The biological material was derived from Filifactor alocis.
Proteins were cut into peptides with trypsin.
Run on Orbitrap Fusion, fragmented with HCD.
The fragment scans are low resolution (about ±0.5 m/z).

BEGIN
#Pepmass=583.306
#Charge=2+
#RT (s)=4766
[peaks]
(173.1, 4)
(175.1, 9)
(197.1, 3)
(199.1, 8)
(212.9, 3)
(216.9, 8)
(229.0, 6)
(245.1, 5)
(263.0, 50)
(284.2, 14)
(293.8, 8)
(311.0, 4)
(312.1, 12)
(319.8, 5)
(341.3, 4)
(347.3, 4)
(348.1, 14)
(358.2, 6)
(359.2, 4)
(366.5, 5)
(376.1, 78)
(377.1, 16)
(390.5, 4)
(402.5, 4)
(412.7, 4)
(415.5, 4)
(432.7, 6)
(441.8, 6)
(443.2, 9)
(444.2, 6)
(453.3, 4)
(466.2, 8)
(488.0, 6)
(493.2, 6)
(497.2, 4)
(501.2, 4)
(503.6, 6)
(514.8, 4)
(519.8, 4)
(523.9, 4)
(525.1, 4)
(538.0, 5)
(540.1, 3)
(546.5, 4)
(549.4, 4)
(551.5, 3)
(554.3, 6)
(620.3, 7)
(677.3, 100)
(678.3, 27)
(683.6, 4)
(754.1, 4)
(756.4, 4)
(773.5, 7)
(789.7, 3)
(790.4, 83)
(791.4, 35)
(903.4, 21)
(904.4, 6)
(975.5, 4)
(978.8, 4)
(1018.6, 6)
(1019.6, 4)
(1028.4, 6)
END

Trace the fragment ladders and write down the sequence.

Precursor: m/z 583.306; charge: 2+; neutral mass: 1164.597 Da.

y-ion ladder, read starting at the C-terminus, from H2O plus a proton (19.018):
y1 175.1: +156.1 = R
y(n) 549.4: +374.3 = a stretch of undetermined residues
y(n) 620.3: +70.9 = A
y(n) 677.3: +57.0 = G
y(n) 790.4: +113.1 = L/I
y(n) 903.4: +113.0 = L/I
y(n) 1018.6: +115.2 = D
MH+ exceeds the last y ion by 147.0, corresponding to possibly F, or M(+15.99)

b ions in order from the N-terminus, measured from a proton (1.007):
b2 263.0: +262.0 = a gap (could be D + F, or D + M(+15.99), or M + M, or V + Y, in either order)
b3 376.1: +113.1 = L/I

The steps fix <147.0>DLLGA<374.3>R, where a mass stands for residues that they leave open. Leu and Ile weigh the same, so both are written L.

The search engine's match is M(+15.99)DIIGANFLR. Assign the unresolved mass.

147.0 = M(+15.99) (calculated 147.035)
374.3 = NFL (calculated 374.195)
Total: 1164.596 Da calculated, 1164.597 Da from the precursor.

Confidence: very high
Ion assignments: [(175.1, "y1"), (263.0, "b2"), (348.1, "a3"), (358.2, "b3-H2O"), (376.1, "b3"), (377.1, "b3 M+1"), (549.4, "y4"), (620.3, "y5"), (677.3, "y6"), (678.3, "y6 M+1"), (790.4, "y7"), (791.4, "y7 M+1"), (903.4, "y8"), (904.4, "y8 M+1"), (1018.6, "y9"), (1019.6, "y9 M+1")]